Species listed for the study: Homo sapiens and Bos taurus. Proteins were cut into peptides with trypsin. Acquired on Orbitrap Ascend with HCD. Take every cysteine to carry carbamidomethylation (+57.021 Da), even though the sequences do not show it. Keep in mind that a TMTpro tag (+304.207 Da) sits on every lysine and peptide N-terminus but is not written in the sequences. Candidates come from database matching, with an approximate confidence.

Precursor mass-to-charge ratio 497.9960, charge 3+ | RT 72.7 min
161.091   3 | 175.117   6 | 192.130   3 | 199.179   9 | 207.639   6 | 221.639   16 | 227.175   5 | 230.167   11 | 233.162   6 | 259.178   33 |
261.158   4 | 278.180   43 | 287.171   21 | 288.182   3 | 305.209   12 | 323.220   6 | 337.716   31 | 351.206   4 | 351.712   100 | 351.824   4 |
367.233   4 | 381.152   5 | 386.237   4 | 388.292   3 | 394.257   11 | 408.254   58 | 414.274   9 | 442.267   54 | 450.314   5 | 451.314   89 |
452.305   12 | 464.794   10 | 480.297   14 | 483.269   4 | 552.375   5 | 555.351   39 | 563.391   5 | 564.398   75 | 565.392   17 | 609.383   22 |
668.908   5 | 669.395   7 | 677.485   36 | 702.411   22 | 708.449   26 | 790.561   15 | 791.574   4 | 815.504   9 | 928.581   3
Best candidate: HLFLLLK, probability 0.80; alternatively HLFILLK, probability 0.15
I/L variants: identical fragment masses.
Observed mass: 1490.966 Da
Labelled peaks for the first candidate:
451.314	y1 +K
564.398	y2 +L
677.485	y3 +L
790.561	y4 +L
442.267	b1 +H
221.639	b1 2+
555.351	b2 +L
278.180	b2 2+
702.411	b3 +F
351.712	b3 2+
815.504	b4 +L
408.254	b4 2+
928.581	b5 +L
464.794	b5 2+
414.274	a1
199.179	int(LL-CO)
227.175	int(LL)
233.162	int(LF-CO)
261.158	int(LF)
305.209	cleaved tag